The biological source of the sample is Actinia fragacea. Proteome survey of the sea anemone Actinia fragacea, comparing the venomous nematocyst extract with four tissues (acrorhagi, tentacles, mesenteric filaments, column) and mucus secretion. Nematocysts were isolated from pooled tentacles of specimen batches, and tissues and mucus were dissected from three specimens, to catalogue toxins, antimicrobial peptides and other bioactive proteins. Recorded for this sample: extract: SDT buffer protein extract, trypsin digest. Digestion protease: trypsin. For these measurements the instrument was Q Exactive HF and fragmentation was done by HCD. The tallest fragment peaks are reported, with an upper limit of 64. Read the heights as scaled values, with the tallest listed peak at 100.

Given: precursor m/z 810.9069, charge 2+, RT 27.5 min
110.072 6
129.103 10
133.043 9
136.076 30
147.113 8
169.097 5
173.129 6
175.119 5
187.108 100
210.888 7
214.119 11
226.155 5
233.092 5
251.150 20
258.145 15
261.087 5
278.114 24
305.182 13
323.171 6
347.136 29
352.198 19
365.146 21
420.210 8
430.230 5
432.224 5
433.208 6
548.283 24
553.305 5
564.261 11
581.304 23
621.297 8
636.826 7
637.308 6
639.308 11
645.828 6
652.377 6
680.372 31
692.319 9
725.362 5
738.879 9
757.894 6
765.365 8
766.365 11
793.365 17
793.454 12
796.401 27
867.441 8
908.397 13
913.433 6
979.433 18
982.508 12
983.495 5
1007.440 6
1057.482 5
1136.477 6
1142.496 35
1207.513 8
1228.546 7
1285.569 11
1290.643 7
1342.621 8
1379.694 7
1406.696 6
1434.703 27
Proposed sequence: SGPPQTAPKPSSPMAPA
Certainty: 80%
Lower-ranked matches: none of these (confidence 20%)
Measured neutral mass: 1619.799 Da
Matched peaks: y2-H2O+ = 169.097, y2+ = 187.108, a3+ = 214.119, y3+ = 258.145, internal-PPQ = 323.171, b7-H2O+ = 621.297, b7+ = 639.308, y15++ = 738.879, y9-H2O+ = 867.441, y10+ = 982.508, y14+ = 1379.694, b15+ = 1434.703